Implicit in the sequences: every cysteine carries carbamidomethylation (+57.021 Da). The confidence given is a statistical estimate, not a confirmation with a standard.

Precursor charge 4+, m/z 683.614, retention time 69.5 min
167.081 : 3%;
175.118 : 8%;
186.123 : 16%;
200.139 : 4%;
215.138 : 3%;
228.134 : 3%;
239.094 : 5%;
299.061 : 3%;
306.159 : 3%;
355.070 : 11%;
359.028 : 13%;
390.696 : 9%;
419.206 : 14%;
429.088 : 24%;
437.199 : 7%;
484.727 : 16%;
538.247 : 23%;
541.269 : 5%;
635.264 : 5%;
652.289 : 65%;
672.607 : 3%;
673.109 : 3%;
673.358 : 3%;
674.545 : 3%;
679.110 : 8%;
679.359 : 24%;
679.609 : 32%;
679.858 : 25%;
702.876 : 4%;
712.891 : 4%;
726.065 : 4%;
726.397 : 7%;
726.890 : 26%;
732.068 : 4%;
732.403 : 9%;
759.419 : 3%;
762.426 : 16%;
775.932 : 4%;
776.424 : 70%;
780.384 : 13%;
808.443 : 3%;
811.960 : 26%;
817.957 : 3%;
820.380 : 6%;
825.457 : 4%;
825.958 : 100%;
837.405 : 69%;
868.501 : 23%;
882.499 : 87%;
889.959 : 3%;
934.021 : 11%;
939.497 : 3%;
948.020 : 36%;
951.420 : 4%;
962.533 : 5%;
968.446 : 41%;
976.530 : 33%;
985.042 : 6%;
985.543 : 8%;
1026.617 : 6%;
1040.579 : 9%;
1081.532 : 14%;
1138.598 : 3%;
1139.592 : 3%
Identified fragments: 175.12 [y1]; 306.16 [y2]; 437.20 [y3]; 538.25 [y4]; 652.29 [y5]; 780.38 [y6]; 390.70 [y6(2+)]; 837.41 [y7]; 419.21 [y7(2+)]; 968.45 [y8]; 484.73 [y8(2+)]; 1081.53 [y9]; 541.27 [y9(2+)]; 732.40 [y13(2+)]; 726.89 [b13(2+)]; 776.42 [b14(2+)]; 825.96 [b15(2+)]; 882.50 [b16(2+)]; 948.02 [b17(2+)]; 976.53 [b18(2+)]; 1040.58 [b19(2+)]; 732.07 [b20(3+)]; 635.26 [y5-NH3]; 820.38 [y7-NH3]; 951.42 [y8-NH3]; 679.11 [parent-H2O(4+)]; 679.36 [parent-NH3(4+)]; 186.12 [int. GK]; 200.14 [int. NI-CO]; 228.13 [int. NI]; 679.61 [parent-NH3(4+) 13C]; 679.86 [parent-NH3(4+) 13C2]
Candidate peptides:
1. [-17.0265]-QMQNIRTSLRGLAVVLMGKNTMMR | firm
Share of listed intensity explained: 78%
Bond coverage: 12 of 23
Protein: Large ribosomal subunit protein uL10 (RpLP0, P19889)
Taxon: Drosophila melanogaster

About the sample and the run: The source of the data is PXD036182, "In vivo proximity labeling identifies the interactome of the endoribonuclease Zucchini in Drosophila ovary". Organism(s): Drosophila melanogaster. Sample details: material: ovary; genotype: transgenic Zucchini-TurboID; treatment: bait: Zucchini-TurboID; extract: streptavidin-enriched biotinylated peptides. Digestion enzyme: trypsin. Note that the data were acquired on Orbitrap Eclipse with HCD fragmentation.